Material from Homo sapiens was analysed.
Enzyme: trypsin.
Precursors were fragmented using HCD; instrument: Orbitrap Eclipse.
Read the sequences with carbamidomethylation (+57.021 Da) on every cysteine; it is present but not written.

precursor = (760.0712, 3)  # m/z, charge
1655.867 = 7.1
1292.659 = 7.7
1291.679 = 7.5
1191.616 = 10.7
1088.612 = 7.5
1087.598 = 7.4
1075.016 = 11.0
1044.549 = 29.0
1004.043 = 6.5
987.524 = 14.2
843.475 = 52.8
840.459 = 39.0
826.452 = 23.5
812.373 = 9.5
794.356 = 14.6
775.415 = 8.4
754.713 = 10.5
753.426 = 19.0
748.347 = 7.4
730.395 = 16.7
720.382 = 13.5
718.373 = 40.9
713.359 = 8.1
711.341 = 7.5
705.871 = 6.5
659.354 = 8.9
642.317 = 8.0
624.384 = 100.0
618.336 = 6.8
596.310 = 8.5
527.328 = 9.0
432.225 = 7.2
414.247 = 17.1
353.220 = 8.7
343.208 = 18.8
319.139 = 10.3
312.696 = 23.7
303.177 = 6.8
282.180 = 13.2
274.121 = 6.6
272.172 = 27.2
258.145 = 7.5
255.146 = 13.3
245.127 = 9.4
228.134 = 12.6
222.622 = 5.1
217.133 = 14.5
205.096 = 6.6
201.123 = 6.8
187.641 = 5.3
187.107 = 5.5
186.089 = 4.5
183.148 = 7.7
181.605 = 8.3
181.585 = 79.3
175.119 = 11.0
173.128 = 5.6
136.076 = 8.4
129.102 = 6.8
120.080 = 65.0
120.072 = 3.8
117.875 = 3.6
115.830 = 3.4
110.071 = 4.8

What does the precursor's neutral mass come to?
2277.192 Da, which is the difference m/z − 1.00728 multiplied by 3.

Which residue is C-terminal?
Arginine, R.

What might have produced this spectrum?
1) NGFLNLALPFFGFSEPLAAPR	0.99

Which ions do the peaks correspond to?
175.119 y1, 272.172 y2, 343.208 y3, 414.247 y4, 527.328 y5, 624.384 y6, 312.696 y6²⁺, 753.426 y7, 840.459 y8, 987.524 y9, 1044.549 y10, 1191.616 y11, 596.310 y11²⁺, 718.373 y13²⁺, 319.139 b3, 432.225 b4, 659.354 b6, 730.395 b7, 843.475 b8, 1087.598 b10, 1291.679 b12, 255.146 y2-NH3, 713.359 b7-NH3, 826.452 b8-NH3, 205.096 int. GF, 217.133 int. PF-CO, 228.134 int. LN, 245.127 int. PF, 282.180 int. ALP, 353.220 int. PLAA, 120.080 Imm-F

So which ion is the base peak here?
Assignment for m/z 624.384: y6, i.e. the last 6 residues (PLAAPR), charge 1+.

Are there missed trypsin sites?
The peptide contains none.